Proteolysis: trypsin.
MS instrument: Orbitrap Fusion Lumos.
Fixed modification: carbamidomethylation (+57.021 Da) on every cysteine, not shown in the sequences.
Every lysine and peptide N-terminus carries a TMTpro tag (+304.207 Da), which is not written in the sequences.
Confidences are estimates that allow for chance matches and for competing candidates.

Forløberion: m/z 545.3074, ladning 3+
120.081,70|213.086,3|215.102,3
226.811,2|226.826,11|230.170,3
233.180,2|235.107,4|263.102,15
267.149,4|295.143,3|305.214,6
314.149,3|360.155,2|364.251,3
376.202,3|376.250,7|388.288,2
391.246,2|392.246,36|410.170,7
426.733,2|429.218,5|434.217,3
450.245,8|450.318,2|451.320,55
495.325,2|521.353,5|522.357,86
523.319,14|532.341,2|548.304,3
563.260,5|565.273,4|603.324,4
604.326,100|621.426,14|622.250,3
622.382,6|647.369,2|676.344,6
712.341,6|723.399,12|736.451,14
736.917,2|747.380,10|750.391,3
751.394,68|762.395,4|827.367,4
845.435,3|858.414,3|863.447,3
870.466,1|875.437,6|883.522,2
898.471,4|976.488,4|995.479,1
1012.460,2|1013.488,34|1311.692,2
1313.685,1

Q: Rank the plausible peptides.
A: SPDFFDVAK
Confidence: 99%
Other candidates: n/a

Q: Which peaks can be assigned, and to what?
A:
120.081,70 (imm F)|213.086,3 (internal PD)|215.102,3 (internal DV)
226.811,2 (?)|226.826,11 (?)|230.170,3 (?)
233.180,2 (?)|235.107,4 (internal DF-28)|263.102,15 (internal DF)
267.149,4 (internal FF-28)|295.143,3 (internal FF)|305.214,6 (cleaved tag)
314.149,3 (?)|360.155,2 (internal PDF)|364.251,3 (a1)
376.202,3 (?)|376.250,7 (?)|388.288,2 (?)
391.246,2 (?)|392.246,36 (b1)|410.170,7 (internal DFF)
426.733,2 (?)|429.218,5 (?)|434.217,3 (?)
450.245,8 (?)|450.318,2 (?)|451.320,55 (y1)
495.325,2 (?)|521.353,5 (?)|522.357,86 (y2)
523.319,14 (?)|532.341,2 (?)|548.304,3 (?)
563.260,5 (?)|565.273,4 (?)|603.324,4 (?)
604.326,100 (b3)|621.426,14 (y3)|622.250,3 (internal PDFFD)
622.382,6 (?)|647.369,2 (?)|676.344,6 (?)
712.341,6 (?)|723.399,12 (a4)|736.451,14 (y4)
736.917,2 (?)|747.380,10 (?)|750.391,3 (?)
751.394,68 (b4)|762.395,4 (?)|827.367,4 (?)
845.435,3 (?)|858.414,3 (?)|863.447,3 (?)
870.466,1 (a5)|875.437,6 (?)|883.522,2 (y5)
898.471,4 (b5)|976.488,4 (?)|995.479,1 (b6-18)
1012.460,2 (?)|1013.488,34 (b6)|1311.692,2 (?)
1313.685,1 (?)

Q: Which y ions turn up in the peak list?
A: y1, y2, y3, y4 and y5.